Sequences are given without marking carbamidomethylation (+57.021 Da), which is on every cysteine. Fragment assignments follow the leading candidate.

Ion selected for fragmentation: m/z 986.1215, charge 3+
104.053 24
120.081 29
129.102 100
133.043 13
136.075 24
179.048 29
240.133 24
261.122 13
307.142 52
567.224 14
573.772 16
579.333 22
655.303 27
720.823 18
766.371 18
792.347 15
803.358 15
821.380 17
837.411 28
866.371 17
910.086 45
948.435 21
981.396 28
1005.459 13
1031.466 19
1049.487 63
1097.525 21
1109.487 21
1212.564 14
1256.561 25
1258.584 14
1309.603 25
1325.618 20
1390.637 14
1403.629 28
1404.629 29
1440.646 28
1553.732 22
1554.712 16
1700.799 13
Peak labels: 1049.487 b9 | 307.142 y2 | 910.086 y22^3 | 120.081 immonium F | 179.048 y1 | 1404.629 y11 iso1 | 1440.646 b12 | 1403.629 y11 | 981.396 y8 | 655.303 b11^2 | 1309.603 b11 | 1256.561 y10 | 104.053 immonium M | 136.075 immonium Y | 1553.732 b13 | 1109.487 y9 | 948.435 b8 | 1325.618 b22^2 | 1031.466 b9-H2O | 720.823 b12^2 | 866.371 y7 | 573.772 b10^2 | 792.347 b6 | 567.224 y4 | 1700.799 b14 | 261.122 internal PY | 133.043 immonium C(cam)
Sequence: LDYREDGVTPYMIFFKDGLEMEKC
Confidence: 0.99
Mods: only the fixed ones | Elemental formula: C132H198N30O41S3 | Theoretical neutral mass: 2955.3493 Da | Precursor mass error: -2.2 ppm | Backbone bonds with an ion: 15 of 23 | Protein match: Translationally-controlled tumor protein (TPT1, P13693) | Species: Homo sapiens | Order taken from the database: L1-D2, Y3-D6, G7-V8, G18-E20, M21-E22

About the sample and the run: Biological source: Homo sapiens. Sample details: extract: whole proteome; method: triplex SILAC (light/medium/heavy), basic reversed-phase fractionation, Q Exactive; silac mix: light lenalidomide 1 uM, medium lenalidomide 10 uM, heavy DMSO; fraction: 17. Fragmentation was done with HCD.